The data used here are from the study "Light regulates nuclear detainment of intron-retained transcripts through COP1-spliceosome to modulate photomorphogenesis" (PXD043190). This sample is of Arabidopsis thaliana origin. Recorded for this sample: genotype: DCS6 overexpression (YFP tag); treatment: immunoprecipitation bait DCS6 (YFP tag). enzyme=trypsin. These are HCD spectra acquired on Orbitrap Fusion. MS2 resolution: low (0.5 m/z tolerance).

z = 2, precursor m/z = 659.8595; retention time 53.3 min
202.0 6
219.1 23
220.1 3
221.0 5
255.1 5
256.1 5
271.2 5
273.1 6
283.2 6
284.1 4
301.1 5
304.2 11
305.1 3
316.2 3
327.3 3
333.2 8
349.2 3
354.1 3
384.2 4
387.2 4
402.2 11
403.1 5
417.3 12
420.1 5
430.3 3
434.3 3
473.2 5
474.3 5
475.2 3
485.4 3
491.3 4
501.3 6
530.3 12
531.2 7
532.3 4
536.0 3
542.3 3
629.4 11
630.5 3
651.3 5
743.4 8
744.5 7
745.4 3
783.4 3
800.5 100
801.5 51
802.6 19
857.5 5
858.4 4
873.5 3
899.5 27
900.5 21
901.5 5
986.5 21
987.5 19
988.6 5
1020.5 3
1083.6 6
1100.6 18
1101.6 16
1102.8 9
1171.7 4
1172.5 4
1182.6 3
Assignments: 304.2 is y(2) +ER | 417.3 is y(3) +I | 530.3 is y(4) +L | 629.4 is y(5) +V | 743.4 is y(6) +N | 800.5 is y(7) +G | 899.5 is y(8) +V | 986.5 is y(9) +S | 1100.6 is y(10) +N | 1171.7 is y(11) +A | 219.1 is b(2) +FA | 333.2 is b(3) +N | 420.1 is b(4) +S | 783.4 is y(7)-NH3 | 1083.6 is y(10)-NH3 | 316.2 is b(3)-NH3 | 402.2 is b(4)-H2O | 501.3 is b(5)-H2O | 491.3 is a(5) | 630.5 is y(5) iso1 | 801.5 is y(7) iso1 | 1101.6 is y(10) iso1
Likeliest peptide: FANSVGNVLIER
P(correct): 0.99
Modifications: none
Chemical formula: C58H95N17O18
Theoretical neutral mass: 1317.7041 Da
Bonds covered: 10 of 11
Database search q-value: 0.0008
Order not shown by the fragments: E11-R12